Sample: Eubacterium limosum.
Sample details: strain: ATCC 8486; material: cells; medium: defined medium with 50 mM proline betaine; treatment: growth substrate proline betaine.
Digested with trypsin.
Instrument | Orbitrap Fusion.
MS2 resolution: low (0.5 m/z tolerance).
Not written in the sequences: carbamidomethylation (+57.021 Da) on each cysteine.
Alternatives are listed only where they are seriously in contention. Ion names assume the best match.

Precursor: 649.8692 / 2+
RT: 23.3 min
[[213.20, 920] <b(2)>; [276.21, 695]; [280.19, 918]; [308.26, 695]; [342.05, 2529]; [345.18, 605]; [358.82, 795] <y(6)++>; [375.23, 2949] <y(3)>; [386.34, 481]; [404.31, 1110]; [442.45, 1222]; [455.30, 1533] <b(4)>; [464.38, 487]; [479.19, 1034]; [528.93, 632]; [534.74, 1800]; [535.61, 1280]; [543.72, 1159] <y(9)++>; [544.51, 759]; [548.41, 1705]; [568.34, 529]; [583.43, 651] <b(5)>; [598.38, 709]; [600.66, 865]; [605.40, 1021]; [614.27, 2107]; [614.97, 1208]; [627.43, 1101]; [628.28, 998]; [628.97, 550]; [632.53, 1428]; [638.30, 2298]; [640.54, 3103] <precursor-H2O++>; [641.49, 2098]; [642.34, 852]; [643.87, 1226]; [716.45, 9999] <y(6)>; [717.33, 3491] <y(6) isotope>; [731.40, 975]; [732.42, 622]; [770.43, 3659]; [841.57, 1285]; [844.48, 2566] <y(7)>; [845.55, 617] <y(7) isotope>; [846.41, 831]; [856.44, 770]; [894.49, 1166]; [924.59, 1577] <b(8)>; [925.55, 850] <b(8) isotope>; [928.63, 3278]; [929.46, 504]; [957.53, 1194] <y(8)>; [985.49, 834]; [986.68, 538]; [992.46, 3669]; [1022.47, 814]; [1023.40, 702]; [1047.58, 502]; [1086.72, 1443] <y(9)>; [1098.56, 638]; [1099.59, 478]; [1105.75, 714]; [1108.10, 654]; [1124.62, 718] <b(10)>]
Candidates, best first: {"VIELKPEDSIR": 0.99}
PTMs: none; Precursor mass error: -0.2 ppm; Bond coverage: 6 of 10; Organism: Eubacterium limosum